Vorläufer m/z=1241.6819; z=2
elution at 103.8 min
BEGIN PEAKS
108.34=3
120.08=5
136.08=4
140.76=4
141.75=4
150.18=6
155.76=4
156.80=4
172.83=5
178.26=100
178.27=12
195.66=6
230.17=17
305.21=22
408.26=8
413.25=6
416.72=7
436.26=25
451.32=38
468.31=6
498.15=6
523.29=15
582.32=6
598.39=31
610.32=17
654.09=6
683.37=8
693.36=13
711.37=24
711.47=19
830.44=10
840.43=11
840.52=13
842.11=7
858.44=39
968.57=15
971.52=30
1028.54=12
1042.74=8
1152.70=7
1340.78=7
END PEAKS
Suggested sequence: (tmtpro)-MSSTFIGNSTAIQELFK(tmtpro) (prob. 90%)
Formula: C99[13C]14H182N22[15N]4O33S; Theoretical neutral mass: 2481.3434 Da; Error: +2.3 ppm; Share of listed intensity explained: 64%; Bond coverage: 14 of 16; Measured neutral mass: 2481.349 Da
Matched peaks: 858.44 b5, 451.32 y1, 598.39 y2, 971.52 b6, 436.26 b1, 711.37 b4, 305.21 tag ion, 711.47 y3, 610.32 b3, 968.57 y5, 523.29 b2, 840.52 y4, 693.36 b4-18, 1028.54 b7, 840.43 b5-18, 830.44 a5, 408.26 a1, 683.37 a4, 1152.70 y7, 1340.78 y9, 582.32 a3, 120.08 F immonium

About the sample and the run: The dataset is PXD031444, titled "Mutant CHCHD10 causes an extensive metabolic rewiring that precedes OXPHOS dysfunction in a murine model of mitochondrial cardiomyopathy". organism=Mus musculus. The protein sample was treated with trypsin for digestion. Acquisition: HCD on Orbitrap Fusion Lumos.